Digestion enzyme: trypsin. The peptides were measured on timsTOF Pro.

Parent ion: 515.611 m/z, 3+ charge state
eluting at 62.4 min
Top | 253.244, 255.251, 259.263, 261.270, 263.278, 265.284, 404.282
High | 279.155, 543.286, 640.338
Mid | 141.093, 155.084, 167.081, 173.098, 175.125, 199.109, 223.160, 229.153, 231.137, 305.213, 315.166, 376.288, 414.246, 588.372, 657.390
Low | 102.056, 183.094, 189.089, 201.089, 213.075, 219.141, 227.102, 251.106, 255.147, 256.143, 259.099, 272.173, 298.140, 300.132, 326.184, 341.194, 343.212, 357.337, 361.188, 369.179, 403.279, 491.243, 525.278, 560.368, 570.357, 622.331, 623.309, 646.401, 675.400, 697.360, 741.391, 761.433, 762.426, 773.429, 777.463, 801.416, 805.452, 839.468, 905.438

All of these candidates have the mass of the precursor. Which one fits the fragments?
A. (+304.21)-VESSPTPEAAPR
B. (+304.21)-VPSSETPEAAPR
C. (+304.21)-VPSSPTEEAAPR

Option B: (+304.21)-VPSSETPEAAPR. b and y ions matched to peaks: 7 for A, 9 for B and 7 for C.

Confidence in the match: firm
Fragment ions: 272.173 y2, 343.212 y3, 414.246 y4, 543.286 y5, 640.338 y6, 741.391 y7, 404.282 b1, 588.372 b3, 675.400 b4, 255.147 y2-NH3, 326.184 y3-NH3, 525.278 y5-H2O, 622.331 y6-H2O, 623.309 y6-NH3, 570.357 b3-H2O, 657.390 b4-H2O, 376.288 a1, 560.368 a3, 298.140 internal-PEA, 369.179 internal-PEAA, 102.056 immonium E, 305.213 whole tag